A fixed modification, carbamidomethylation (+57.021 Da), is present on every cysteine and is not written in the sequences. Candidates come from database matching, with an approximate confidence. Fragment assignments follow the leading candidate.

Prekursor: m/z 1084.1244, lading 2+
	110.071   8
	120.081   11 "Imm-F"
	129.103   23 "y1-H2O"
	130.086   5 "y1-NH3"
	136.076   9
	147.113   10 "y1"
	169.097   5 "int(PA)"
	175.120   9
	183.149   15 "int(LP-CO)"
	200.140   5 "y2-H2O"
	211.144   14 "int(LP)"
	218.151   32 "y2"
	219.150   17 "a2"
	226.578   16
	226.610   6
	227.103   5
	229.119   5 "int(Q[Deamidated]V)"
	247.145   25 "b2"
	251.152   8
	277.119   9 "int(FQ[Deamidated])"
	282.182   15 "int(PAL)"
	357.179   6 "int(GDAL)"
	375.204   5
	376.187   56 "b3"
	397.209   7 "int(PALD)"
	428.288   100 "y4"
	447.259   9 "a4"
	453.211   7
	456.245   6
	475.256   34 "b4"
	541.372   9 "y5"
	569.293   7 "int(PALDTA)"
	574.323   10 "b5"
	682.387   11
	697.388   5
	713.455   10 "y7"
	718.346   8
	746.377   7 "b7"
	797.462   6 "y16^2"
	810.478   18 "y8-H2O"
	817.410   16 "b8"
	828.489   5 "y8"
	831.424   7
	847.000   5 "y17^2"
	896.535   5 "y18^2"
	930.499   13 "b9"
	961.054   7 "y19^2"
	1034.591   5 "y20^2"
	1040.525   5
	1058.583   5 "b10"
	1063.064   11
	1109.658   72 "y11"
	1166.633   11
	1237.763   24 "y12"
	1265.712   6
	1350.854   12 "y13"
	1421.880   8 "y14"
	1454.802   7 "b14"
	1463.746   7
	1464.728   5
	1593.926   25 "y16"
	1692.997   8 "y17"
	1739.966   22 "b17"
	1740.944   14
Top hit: VFQ[Deamidated]VVGDALKPALDTALPIAK, probability 99%
Modified residues: deamidation on Q3
Theoretical neutral mass: 2166.2300 Da
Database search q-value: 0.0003
Precursor neutral mass: 2166.234 Da

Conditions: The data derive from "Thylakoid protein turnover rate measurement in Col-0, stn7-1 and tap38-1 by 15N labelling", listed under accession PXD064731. Source species: Arabidopsis thaliana. Sample conditions: strain: Col-0; genotype: wild type; treatment: 15N metabolic labelling. The proteins underwent trypsin digestion. Instrument used: Orbitrap Exploris 240. Fragmentation used: HCD.